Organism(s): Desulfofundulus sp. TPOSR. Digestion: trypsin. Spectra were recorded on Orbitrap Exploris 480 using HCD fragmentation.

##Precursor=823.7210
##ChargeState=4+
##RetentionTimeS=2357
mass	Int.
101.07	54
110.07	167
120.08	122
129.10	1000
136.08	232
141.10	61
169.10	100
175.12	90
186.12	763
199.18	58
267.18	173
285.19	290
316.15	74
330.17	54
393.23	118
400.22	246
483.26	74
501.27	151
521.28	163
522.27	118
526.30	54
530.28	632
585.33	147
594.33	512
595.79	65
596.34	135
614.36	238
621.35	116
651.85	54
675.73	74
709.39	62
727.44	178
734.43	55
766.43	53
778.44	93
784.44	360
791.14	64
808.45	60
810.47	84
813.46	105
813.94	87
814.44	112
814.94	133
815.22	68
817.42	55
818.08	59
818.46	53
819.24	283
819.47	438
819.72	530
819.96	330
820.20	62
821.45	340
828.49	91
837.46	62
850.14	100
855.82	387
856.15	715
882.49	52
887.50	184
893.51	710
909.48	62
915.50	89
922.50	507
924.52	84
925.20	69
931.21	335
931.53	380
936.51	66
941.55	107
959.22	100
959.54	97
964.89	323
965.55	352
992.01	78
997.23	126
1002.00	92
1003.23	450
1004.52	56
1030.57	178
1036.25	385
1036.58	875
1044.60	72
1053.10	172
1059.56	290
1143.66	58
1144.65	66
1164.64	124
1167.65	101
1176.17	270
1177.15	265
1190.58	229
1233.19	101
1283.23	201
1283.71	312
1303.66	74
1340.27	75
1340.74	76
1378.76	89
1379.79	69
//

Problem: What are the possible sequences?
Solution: GKVDTLITIPNDRLLQVIDKHTSIVEAFR - 99%

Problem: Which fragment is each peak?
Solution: 175.12 = y1, 393.23 = y3, 522.27 = y4, 621.35 = y5, 734.43 = y6, 821.45 = y7, 922.50 = y8, 1059.56 = y9, 530.28 = y9(2+), 594.33 = y10(2+), 651.85 = y11(2+), 675.73 = y17(3+), 1176.17 = y20(2+), 784.44 = y20(3+), 1283.23 = y22(2+), 855.82 = y22(3+), 893.51 = y23(3+), 931.21 = y24(3+), 964.89 = y25(3+), 1003.23 = y26(3+), 1036.25 = y27(3+), 186.12 = b2, 285.19 = b3, 400.22 = b4, 501.27 = b5, 614.36 = b6, 727.44 = b7, 828.49 = b8, 1053.10 = b19(2+), 521.28 = y9-H2O(2+), 585.33 = y10-H2O(2+), 813.46 = y14-NH3(2+), 1167.65 = y20-NH3(2+), 169.10 = b2-NH3, 267.18 = b3-H2O, 483.26 = b5-H2O, 596.34 = b6-H2O, 810.47 = b8-H2O, 1044.60 = b19-NH3(2+), 819.47 = prec-NH3(4+), 316.15 = int(VDT), 330.17 = int(DTL), 101.07 = immonium Q, 110.07 = immonium H, 120.08 = immonium F, 819.72 = prec-NH3(4+) 13C, 856.15 = y22(3+) 13C, 1036.58 = y27(3+) 13C

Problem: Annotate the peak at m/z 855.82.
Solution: m/z 855.82 represents y22(3+), namely the last 22 residues (TIPNDRLLQVIDKHTSIVEAFR), charge 3+.